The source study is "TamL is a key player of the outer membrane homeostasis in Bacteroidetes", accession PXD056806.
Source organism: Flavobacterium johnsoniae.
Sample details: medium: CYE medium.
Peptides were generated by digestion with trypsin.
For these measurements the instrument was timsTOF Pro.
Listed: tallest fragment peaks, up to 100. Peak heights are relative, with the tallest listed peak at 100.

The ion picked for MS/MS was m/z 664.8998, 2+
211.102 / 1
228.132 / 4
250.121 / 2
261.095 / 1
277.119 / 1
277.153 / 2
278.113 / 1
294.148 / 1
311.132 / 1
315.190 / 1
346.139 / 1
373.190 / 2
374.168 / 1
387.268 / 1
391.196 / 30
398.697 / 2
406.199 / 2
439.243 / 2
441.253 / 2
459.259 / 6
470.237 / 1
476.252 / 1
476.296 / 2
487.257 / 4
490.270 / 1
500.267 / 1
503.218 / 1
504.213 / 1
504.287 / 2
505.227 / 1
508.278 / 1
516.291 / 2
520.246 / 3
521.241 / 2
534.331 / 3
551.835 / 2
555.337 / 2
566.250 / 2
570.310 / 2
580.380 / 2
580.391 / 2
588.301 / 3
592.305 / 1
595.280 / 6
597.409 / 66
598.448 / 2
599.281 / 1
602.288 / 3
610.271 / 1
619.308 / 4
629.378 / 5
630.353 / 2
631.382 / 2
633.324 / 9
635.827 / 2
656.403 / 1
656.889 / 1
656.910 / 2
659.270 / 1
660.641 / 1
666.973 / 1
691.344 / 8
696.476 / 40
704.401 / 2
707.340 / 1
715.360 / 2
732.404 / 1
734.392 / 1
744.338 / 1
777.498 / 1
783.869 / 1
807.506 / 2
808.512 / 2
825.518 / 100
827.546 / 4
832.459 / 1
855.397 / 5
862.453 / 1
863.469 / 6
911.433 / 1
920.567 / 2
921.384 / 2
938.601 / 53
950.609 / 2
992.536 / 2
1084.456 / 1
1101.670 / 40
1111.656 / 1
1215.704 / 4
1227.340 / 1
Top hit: LNYIEVPLLVR
Conf.: 99%
Alternatives: none in contention
Mods: none; Chemical formula: C63H105N15O16; Theoretical neutral mass: 1327.7864 Da; Explained intensity: 73%; Bond coverage: 7 of 10; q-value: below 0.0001; Residues the ladder does not order: P7-L8, L9-R11
Fragment assignments: 228.132 [b2] | 277.153 [int. YI] | 278.113 [int. NY] | 373.190 [b3-H2O] | 374.168 [b3-NH3] | 387.268 [y3] | 391.196 [b3] | 406.199 [int. YIE] | 487.257 [b4-NH3] | 504.287 [b4] | 580.380 [y5-NH3] | 597.409 [y5] | 633.324 [b5] | 696.476 [y6] | 704.401 [a6] | 715.360 [b6-NH3] | 732.404 [b6] | 807.506 [y7-H2O] | 825.518 [y7] | 938.601 [y8] | 1101.670 [y9] | 1215.704 [y10]
Likely interfering peptide: THNLEPYFESFINNLR, 3+, precursor 665.33. Ions: 516.291 [y4] | 595.280 [b5] | 855.397 [b7] | 863.469 [y7]